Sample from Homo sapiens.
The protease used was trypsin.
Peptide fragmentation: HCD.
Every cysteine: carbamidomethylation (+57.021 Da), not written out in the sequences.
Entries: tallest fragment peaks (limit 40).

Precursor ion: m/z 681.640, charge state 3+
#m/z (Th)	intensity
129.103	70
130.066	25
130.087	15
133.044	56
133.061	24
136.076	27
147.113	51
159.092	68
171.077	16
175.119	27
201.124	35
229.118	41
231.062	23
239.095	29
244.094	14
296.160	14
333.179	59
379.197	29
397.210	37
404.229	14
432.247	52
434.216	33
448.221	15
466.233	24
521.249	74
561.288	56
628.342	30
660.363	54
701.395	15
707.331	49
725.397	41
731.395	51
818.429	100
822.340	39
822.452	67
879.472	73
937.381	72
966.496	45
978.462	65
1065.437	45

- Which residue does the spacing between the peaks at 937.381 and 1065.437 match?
  Gap 128.056: glutamine (Q), residue mass 128.059.

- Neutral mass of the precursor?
  2041.898 Da = 3 × (m/z − 1.00728).

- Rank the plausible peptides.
  RNYSWDDQCSAVEVGEK - 90%

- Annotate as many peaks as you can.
  147.113: y1, 333.179: y3, 432.247: y4, 561.288: y5, 660.363: y6, 731.395: y7, 818.429: y8, 978.462: y9, 434.216: b3, 521.249: b4, 707.331: b5, 937.381: b7, 1065.437: b8, 129.103: y1-H2O, 130.087: y1-NH3, 130.066: y2-NH3++, 201.124: internal VE-CO, 229.118: internal VE, 231.062: internal DD, 244.094: internal DQ, 133.044: imm C(cam), 136.076: imm Y, 159.092: imm W

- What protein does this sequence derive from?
  Zinc finger FYVE domain-containing protein 9 (ZFYVE9, O95405), residues 118 to 134.

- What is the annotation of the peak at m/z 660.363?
  m/z 660.363 represents y6, namely the last 6 residues (VEVGEK), charge 1+.